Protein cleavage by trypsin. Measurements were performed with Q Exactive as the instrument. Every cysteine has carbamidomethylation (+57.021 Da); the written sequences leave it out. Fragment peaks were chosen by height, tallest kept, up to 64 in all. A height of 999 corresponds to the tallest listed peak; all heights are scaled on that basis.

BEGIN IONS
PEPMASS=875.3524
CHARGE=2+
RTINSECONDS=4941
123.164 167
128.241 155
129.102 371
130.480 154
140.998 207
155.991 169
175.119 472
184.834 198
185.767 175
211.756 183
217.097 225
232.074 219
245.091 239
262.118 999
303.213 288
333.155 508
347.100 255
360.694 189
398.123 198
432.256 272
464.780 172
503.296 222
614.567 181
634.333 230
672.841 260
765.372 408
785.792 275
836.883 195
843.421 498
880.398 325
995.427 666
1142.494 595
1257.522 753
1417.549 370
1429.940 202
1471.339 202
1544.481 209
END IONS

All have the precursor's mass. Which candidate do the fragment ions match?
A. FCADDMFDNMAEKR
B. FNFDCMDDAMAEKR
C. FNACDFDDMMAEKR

(C)
b and y ion matches: 5 for A, 6 for B and 13 for C.

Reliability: 0.99
What each peak is: y1+ 175.119, internal-AC 232.074, b2-NH3+ 245.091, b2+ 262.118, y2+ 303.213, b3+ 333.155, internal-ACD 347.100, y3+ 432.256, y4+ 503.296, y5+ 634.333, y6+ 765.372, y7+ 880.398, y8+ 995.427, y9+ 1142.494, y10+ 1257.522, y11+ 1417.549